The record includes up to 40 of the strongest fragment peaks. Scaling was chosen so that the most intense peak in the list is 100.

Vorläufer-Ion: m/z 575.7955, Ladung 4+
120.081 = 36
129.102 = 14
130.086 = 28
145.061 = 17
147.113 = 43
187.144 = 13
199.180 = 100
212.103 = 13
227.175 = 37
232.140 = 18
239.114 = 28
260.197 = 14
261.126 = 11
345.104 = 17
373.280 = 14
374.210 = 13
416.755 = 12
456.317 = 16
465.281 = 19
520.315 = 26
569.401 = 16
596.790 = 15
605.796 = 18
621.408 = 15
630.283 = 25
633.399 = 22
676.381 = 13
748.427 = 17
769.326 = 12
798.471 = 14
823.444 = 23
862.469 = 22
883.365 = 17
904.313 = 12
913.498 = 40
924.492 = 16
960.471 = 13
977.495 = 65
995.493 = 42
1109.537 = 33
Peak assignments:
* 120.08 = imm. F
* 129.10 = y1-H2O
* 130.09 = y1-NH3
* 147.11 = y1
* 187.14 = y3(2+)
* 199.18 = a2
* 212.10 = int PN
* 227.18 = b2
* 239.11 = int TH
* 260.20 = y2
* 261.13 = int IM[Oxidation]
* 345.10 = int DND
* 373.28 = y3
* 374.21 = int IM[Oxidation]L
* 456.32 = y4-CH4SO
* 465.28 = b4
* 520.32 = y4
* 569.40 = y5-CH4SO
* 596.79 = b11-H2O(2+)
* 605.80 = b11(2+)
* 633.40 = y5
* 676.38 = b6
* 748.43 = y6
* 798.47 = y7-CH4SO
* 823.44 = b7
* 862.47 = y7
* 913.50 = y8-CH4SO
* 960.47 = y8-NH3
* 977.50 = y8
* 995.49 = b9
* 1109.54 = b10
Peptide call: IITHPNFN[Deamidated]GNTLDNDIM[Oxidation]LIK
Est. probability: 90%
Next best: IITHPNFNGN[Deamidated]TLDNDIM[Oxidation]LIK (confidence 5%)
Calculated mass: 2299.1518 Da
Error: +0.5 ppm
Intensity explained: 85%
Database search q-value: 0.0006
Order not shown by the fragments: T3-H4, P5-N6, N8-G9

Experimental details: Sampled organism(s): Marchantia polymorpha. Digestion of the proteins employed trypsin. Fragmentation: HCD; instrument: Orbitrap Exploris 480.